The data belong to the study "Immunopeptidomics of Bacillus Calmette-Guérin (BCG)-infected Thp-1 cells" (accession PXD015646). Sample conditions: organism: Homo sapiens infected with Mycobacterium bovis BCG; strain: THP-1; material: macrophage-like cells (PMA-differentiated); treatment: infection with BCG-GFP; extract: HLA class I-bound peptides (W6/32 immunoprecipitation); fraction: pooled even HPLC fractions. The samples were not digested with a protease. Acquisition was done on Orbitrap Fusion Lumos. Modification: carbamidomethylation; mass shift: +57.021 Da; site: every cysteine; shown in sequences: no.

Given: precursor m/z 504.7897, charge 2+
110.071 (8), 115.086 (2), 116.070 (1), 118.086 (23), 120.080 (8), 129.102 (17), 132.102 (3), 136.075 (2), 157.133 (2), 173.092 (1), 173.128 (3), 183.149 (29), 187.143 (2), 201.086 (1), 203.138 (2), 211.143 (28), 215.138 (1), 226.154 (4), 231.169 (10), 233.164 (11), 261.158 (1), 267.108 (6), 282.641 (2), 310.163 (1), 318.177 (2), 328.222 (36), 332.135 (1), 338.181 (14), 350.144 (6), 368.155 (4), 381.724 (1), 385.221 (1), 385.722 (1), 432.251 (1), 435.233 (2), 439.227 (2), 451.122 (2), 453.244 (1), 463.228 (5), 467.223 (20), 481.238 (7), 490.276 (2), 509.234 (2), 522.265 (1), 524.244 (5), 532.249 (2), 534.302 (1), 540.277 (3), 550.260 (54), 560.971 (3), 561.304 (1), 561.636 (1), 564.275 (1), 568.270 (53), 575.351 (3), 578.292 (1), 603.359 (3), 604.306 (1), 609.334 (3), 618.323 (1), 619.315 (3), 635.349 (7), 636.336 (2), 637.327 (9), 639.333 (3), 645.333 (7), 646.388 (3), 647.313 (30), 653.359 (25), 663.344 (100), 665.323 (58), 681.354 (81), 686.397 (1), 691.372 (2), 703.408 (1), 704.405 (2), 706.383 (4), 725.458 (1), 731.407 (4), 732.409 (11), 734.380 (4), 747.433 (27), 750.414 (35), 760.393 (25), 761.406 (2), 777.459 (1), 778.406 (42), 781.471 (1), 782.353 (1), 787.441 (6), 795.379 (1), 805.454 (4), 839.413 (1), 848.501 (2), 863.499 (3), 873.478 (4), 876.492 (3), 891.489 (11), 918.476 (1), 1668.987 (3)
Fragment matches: b6-H2O at 663.344; b6 at 681.354; b5-H2O at 550.260; b5 at 568.270; b7 at 778.406; y3 at 328.222; a7 at 750.414; int(IP-CO) at 183.149; int(IP) at 211.143; b7-H2O at 760.393; a6 at 653.359; y1 at 118.086; b4 at 467.223; b3 at 338.181; b8 at 891.489; y2 at 231.169; immonium H at 110.071; int(IHET) at 481.238; int(HE) at 267.108; int(HET-H2O) at 350.144; b8-H2O at 873.478; int(HET) at 368.155; a2 at 173.128; a8 at 863.499; a5 at 540.277; a4 at 439.227; int(TI-CO) at 187.143; int(TI) at 215.138
Potential peptides:
#1 SIHETIPLV, secure, 99%
Mods: none | Chemical formula: C46H77N11O14 | Calculated monoisotopic mass: 1007.5651 Da | Precursor error: -0.3 ppm | Explained intensity: 67% | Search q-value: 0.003